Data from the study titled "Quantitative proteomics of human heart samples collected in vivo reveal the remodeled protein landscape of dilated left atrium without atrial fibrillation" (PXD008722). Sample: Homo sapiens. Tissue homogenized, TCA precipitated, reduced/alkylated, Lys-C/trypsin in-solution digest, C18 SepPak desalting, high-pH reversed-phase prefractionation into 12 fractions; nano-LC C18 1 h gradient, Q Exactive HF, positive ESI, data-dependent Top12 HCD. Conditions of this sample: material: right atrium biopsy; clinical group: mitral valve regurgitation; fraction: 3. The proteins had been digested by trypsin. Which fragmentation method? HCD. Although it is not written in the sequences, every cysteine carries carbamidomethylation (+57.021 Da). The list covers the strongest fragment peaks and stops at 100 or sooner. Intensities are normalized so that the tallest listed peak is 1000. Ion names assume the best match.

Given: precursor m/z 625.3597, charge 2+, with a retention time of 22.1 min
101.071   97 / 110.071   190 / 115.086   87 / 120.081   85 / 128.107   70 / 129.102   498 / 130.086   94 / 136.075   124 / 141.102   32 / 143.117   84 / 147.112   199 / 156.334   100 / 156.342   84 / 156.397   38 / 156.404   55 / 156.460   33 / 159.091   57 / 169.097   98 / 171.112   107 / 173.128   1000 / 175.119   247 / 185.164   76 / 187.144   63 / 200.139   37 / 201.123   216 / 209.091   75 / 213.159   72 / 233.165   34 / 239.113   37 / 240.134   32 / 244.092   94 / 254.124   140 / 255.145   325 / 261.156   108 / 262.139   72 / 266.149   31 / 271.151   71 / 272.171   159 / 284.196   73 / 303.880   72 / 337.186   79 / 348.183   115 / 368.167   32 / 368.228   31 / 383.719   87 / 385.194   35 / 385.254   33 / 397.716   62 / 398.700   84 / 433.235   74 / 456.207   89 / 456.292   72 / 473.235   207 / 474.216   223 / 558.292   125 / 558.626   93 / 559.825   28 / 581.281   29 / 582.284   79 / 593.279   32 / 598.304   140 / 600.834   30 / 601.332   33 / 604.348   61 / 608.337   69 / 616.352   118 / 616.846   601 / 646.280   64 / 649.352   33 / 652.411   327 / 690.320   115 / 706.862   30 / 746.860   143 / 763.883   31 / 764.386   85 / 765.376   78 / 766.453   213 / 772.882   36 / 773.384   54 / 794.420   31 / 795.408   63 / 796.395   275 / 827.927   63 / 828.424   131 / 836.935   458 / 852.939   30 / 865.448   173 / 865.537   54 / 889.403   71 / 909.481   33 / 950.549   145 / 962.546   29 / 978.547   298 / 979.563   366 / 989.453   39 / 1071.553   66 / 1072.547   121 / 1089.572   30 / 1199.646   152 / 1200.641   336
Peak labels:
616.846 precursor-NH3++
979.563 y9+
652.411 y6+
255.145 y2-NH3+
978.547 b9+
175.119 y1+
766.453 y7+
272.171 y2+
950.549 a9+
598.304 b5+
254.124 b2-NH3+
616.352 precursor-H2O++
348.183 b6++
433.235 b8++
284.196 int. VAL
456.292 y4+
271.151 b2+
397.716 b7++
385.194 b3+
385.254 y3+
368.167 b3-NH3+
368.228 y3-NH3+
794.420 b7+
962.546 y9-NH3+
581.281 b5-NH3+
559.825 y10-NH3++
Assignment: NRNVNPVALPR - 99%
Modifications: none
Chemical formula: C53H92N20O15
Calculated monoisotopic mass: 1248.7051 Da
Matched intensity: 32%
Bonds covered: 9 of 10
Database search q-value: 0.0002
Precursor neutral mass: 1248.705 Da